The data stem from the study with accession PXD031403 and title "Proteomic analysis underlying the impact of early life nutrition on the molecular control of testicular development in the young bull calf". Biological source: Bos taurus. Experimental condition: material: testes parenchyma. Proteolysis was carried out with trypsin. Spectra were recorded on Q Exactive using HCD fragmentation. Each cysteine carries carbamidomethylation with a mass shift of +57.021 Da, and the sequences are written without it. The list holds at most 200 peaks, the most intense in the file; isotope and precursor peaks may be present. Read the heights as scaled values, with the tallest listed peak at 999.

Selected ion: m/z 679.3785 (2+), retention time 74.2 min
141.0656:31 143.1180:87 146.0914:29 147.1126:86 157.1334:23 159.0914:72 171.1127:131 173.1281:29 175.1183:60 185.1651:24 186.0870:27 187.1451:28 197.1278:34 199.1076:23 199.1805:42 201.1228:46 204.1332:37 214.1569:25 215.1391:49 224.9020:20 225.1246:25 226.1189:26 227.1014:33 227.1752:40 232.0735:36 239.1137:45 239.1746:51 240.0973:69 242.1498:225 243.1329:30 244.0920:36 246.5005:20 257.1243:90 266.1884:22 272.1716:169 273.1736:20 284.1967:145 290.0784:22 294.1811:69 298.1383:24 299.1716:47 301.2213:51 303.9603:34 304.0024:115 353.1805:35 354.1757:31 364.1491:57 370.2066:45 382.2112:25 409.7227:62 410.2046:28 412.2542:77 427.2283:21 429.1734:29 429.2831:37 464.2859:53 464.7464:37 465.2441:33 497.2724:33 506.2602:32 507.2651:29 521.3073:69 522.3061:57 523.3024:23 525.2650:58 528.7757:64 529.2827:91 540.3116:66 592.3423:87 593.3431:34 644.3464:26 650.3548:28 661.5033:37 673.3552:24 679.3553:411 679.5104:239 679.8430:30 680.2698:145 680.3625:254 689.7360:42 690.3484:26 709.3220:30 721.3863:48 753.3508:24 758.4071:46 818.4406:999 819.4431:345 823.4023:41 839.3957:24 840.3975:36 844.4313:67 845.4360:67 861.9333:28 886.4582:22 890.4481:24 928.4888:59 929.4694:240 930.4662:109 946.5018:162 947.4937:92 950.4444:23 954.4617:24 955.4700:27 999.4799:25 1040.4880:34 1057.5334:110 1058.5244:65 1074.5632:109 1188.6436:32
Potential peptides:
1. GLLQQPEAGGIFK (99%)
PTMs: none | Molecular formula: C62H100N16O18 | Monoisotopic mass: 1356.7402 Da | Error: +1.7 ppm | Share of listed intensity explained: 52% | Bonds covered: 10 of 12 | Organism: Bos taurus | Order not fixed by the main ion series: G1-L2, G10-I11
Matched peaks: y1 (147.1126) | y2 (294.1811) | y4 (464.2859) | y5 (521.3073) | y6 (592.3423) | y7 (721.3863) | y8 (818.4406) | y8++ (409.7227) | y9 (946.5018) | y10 (1074.5632) | b2 (171.1127) | b3 (284.1967) | b4 (412.2542) | b5 (540.3116) | y9-H2O (928.4888) | y9-NH3 (929.4694) | y9-H2O++ (464.7464) | y10-NH3 (1057.5334) | y10-H2O++ (528.7757) | b3-H2O (266.1884) | a2 (143.1180) | AGG internal (186.0870) | PE-CO internal (199.1076) | LL-CO internal (199.1805) | LQ-CO internal (214.1569) | QP internal (226.1189) | PE internal (227.1014) | LL internal (227.1752) | LQ internal (242.1498) | QQ internal (257.1243) | PEA internal (298.1383) | AGGI internal (299.1716) | QQP internal (354.1757) | LQQ internal (370.2066) | PEAGGI internal (525.2650) | y9-H2O++ 13C (465.2441) | y6 13C (593.3431) | y8 13C (819.4431) | y9-NH3 13C (930.4662)